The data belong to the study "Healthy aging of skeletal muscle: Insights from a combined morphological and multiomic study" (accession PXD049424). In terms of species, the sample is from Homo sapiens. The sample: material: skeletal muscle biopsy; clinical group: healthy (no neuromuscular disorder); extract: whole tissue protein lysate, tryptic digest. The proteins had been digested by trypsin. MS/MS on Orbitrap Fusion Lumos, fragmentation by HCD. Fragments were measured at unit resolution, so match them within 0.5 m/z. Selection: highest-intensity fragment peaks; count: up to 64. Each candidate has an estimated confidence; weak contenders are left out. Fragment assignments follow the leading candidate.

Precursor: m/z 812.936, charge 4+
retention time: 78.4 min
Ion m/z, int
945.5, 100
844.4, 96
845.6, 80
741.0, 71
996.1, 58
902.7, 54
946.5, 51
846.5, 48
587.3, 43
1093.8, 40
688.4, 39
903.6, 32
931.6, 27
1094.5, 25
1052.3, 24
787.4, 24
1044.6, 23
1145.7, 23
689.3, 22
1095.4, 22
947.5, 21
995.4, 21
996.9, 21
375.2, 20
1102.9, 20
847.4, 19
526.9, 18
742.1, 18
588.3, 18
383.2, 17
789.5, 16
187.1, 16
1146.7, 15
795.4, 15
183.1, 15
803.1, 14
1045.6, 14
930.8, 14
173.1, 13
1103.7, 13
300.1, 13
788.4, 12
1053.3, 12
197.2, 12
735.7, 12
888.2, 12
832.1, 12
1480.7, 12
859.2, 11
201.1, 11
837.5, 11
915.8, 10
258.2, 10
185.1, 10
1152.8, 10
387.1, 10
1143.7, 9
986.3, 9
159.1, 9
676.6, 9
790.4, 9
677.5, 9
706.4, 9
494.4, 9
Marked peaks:
258.2	b2+
375.2	y3+
387.1	b3+
587.3	y5+
588.3	y5+ isotope
688.4	y6+
689.3	y6+ isotope
735.7	b19+++
741.0	b12++
787.4	y7+
788.4	y7+ isotope
789.5	b13++
844.4	y8+
902.7	b15++
930.8	b16++
945.5	y9+
946.5	y9+ isotope
995.4	b17++
1044.6	y10+
1045.6	y10+ isotope
1052.3	b18++
1093.8	b19-H2O++
1102.9	b19++
1145.7	y11+
1146.7	y11+ isotope
1480.7	b12+ or b27++
Top hit: KEEPPRPEFLEQPLLGELTVTGVTPDSLR as its M+1 isotope (prob. 85%)
Mods: none
Chemical formula: C145H235N37O47
Monoisotopic mass: 3246.7136 Da
Backbone bonds with an ion: 15 of 28
Protein match: Tenascin-X (TNXB, P22105)
Protein positions: 1250-1278
Precursor neutral mass: 3247.715 Da (M+1 peak)
Order taken from the database: K1-E2, P4-Q12, P25-D26, S27-R29